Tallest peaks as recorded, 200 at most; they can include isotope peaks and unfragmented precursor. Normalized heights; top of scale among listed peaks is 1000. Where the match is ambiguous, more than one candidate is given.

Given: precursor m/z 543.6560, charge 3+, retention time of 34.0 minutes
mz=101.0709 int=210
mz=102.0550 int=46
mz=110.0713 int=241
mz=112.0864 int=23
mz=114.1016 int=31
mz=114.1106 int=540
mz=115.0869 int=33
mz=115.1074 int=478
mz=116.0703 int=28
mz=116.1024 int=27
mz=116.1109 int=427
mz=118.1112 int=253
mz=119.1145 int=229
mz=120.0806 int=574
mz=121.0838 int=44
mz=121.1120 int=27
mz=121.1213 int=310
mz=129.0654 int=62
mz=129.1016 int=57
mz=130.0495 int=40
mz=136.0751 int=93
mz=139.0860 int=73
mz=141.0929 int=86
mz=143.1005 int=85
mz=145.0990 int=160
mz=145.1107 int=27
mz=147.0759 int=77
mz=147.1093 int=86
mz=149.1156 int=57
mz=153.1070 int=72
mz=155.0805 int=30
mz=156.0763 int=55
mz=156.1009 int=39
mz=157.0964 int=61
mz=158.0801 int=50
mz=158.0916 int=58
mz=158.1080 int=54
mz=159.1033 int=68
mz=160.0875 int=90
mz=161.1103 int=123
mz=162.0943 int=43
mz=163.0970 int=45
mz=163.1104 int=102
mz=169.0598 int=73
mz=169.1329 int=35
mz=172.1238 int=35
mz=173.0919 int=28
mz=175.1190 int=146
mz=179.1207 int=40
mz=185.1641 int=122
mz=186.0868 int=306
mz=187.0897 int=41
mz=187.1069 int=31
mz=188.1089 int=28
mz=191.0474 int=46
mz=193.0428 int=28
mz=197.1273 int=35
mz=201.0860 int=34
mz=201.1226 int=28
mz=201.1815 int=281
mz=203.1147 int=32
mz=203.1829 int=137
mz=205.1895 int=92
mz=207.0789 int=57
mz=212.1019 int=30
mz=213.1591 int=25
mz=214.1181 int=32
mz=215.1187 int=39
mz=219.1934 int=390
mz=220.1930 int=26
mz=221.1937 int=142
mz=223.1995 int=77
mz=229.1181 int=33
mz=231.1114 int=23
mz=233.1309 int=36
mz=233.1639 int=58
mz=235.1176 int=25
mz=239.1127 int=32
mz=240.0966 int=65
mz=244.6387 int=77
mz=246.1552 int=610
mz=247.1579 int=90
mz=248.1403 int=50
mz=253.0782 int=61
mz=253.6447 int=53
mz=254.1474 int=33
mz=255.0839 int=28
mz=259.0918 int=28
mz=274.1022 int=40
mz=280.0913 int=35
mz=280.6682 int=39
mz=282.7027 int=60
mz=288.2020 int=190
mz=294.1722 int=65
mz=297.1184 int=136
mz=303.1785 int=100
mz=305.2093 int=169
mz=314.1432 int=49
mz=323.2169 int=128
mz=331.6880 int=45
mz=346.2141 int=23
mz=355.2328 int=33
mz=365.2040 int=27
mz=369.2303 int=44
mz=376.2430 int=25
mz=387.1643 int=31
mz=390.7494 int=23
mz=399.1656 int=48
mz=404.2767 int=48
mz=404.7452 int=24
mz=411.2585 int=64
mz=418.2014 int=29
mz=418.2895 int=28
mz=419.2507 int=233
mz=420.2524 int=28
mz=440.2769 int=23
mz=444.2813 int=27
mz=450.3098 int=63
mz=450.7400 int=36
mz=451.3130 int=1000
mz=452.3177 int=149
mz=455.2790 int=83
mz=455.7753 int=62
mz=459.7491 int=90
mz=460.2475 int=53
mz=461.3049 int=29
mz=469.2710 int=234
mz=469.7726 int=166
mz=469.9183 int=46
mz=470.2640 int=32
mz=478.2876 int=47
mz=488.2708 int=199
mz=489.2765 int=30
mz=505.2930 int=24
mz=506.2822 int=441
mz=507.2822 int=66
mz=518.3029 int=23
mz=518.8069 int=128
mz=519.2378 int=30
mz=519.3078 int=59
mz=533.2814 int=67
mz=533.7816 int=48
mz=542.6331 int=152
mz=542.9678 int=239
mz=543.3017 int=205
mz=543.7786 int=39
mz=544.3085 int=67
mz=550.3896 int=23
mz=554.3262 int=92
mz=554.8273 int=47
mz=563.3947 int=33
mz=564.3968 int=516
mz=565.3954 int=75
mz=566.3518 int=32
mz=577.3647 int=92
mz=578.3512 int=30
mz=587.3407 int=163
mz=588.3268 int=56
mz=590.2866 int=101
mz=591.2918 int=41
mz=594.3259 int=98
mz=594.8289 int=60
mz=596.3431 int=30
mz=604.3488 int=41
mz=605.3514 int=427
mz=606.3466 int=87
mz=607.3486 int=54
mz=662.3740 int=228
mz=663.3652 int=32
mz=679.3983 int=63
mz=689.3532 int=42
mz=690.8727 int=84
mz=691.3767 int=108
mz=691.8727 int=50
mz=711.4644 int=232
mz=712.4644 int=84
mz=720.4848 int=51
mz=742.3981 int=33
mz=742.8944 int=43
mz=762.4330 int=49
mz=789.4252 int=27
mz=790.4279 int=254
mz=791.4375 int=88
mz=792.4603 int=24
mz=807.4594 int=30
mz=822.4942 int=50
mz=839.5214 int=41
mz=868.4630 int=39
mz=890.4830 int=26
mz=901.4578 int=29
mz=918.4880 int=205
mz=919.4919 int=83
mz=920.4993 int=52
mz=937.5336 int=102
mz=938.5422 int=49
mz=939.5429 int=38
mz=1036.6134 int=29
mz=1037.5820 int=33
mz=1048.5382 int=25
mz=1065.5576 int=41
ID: (+304.21)-NSVGQQFLK(+304.21), confident
Chemical formula: C59[13C]14H121N19[15N]2O20
Calculated monoisotopic mass: 1627.9507 Da
Error: -2.8 ppm
Cleavages seen: 8 of 8
Source protein: Phospholipid scramblase (C7M84_002288, A0A423TRC4)
Residues: 43-51
Taxon: Penaeus vannamei
Measured neutral mass: 1627.946 Da
Order taken from the database: none
Explained peaks: y1 451.31 | y2 564.40 | y2^2+ 282.70 | y3 711.46 | y4 839.52 | b1 419.25 | b2 506.28 | b3 605.35 | b4 662.37 | b5 790.43 | b6 918.49 | b7 1065.56 | y4-17 822.49 | b2-18 488.27 | b3-18 587.34 | b3-17 588.33 | b6-17 901.46 | b7-17 1048.54 | a2 478.29 | a5 762.43 | int. GQQ 314.14 | imm(Q) 101.07 | whole tag 305.21 | reporter 114.10 | reporter 114.11 | reporter 115.11 | reporter 116.10 | reporter 116.11 | reporter 118.11 | reporter 119.11 | reporter 121.11 | reporter 121.12 | b1 M+1 420.25 | y1 M+1 452.32 | b2-18 M+1 489.28 | b2 M+1 507.28 | y2 M+1 565.40 | y3 M+1 712.46 | b5 M+1 791.44 | b6 M+1 919.49 | b6 M+2 920.50

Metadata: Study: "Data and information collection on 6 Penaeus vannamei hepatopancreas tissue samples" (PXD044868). Sample origin: Penaeus vannamei. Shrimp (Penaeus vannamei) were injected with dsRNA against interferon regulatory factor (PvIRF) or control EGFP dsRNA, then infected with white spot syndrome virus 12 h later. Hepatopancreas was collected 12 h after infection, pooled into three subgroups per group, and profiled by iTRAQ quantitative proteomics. Conditions of this sample: material: hepatopancreas; treatment: white spot syndrome virus infection; time: 12 h post infection. enzyme=trypsin. For these measurements the instrument was Q Exactive HF.